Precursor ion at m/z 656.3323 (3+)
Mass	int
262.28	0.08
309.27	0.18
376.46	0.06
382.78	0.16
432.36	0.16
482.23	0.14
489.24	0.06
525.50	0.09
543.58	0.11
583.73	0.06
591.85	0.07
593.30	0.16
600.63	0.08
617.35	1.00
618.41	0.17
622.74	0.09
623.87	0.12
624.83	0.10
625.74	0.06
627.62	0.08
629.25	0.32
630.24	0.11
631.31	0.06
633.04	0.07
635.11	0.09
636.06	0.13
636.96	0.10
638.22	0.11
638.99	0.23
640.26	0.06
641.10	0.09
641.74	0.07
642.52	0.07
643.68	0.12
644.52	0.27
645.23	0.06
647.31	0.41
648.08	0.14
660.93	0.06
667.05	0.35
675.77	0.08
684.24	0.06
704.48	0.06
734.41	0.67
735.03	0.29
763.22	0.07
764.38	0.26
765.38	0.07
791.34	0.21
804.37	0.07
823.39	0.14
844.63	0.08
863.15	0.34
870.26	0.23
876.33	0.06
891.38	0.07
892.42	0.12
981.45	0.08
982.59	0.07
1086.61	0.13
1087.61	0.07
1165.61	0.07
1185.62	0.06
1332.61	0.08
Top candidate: ELGSLFSKLEVM[Oxidation]PEESR - fairly confident, 90%
PTMs: oxidation on M12
Elemental formula: C85H139N21O30S
Monoisotopic mass: 1965.9717 Da
Share of listed intensity explained: 49%
Bond coverage: 6 of 16
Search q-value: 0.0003
Neutral mass: 1965.975 Da
Marked peaks: 617.35 y_5; 734.41 b_7 or y_12^2+; 647.31 b_6; 667.05 b_12-H2O^2+; 863.15 y_15^2+; 764.38 y_6; 791.34 y_13^2+; 309.27 y_5^2+; 618.41 y_5 isotope; 593.30 b_11-H2O^2+; 382.78 y_6^2+; 482.23 b_5-H2O; 1086.61 b_10-H2O; 844.63 b_15-H2O^2+; 675.77 b_12^2+; 262.28 y_2; 765.38 y_6 isotope; 1185.62 b_11-H2O; 660.93 y_11^2+

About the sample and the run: Organisms in this study: Bathymodiolus thermophilus and Bathymodiolus azoricus. Experimental condition: material: gill tissue. The digestion used trypsin. Fragment masses are of low resolution, good to about 0.5 m/z.